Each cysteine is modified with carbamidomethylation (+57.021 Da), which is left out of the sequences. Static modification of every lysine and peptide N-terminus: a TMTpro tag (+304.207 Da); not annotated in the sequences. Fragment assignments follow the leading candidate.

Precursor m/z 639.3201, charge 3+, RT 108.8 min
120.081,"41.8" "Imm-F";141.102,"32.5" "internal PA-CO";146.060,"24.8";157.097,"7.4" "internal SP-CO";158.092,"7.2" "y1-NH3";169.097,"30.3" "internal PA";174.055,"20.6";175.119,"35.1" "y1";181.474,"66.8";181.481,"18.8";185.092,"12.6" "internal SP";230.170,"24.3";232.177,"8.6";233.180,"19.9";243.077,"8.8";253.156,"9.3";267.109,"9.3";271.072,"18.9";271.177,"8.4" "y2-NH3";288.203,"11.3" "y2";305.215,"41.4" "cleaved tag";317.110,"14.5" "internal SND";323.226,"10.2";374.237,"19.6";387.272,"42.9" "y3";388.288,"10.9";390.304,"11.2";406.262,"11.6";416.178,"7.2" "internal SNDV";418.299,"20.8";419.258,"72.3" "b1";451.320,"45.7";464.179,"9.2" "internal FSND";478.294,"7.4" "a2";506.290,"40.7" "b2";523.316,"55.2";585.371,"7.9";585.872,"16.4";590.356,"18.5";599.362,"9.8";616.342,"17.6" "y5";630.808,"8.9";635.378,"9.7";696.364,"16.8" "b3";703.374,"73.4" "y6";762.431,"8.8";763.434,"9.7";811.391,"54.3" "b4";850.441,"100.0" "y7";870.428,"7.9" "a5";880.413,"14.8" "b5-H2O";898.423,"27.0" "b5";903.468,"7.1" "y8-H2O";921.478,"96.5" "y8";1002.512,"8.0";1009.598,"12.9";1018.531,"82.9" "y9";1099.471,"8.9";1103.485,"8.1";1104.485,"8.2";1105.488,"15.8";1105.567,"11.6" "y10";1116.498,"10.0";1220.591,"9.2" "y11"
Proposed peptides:
#1 NSW(kyn)DSPAFSNDVIR - high
Elemental formula: C77[13C]7H127N21[15N]2O28; Monoisotopic mass: 1914.9396 Da; Share of listed intensity explained: 62%

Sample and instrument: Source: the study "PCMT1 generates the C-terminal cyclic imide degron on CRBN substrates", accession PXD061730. Organisms in this study: Homo sapiens and Mus musculus. Recorded for this sample: run type: fraction series; material: hippocampus; tmt channels: wild type and Crbn knockout mice (4 each); fraction: 4. Digestion of the proteins employed trypsin. Acquired on Orbitrap Eclipse with HCD.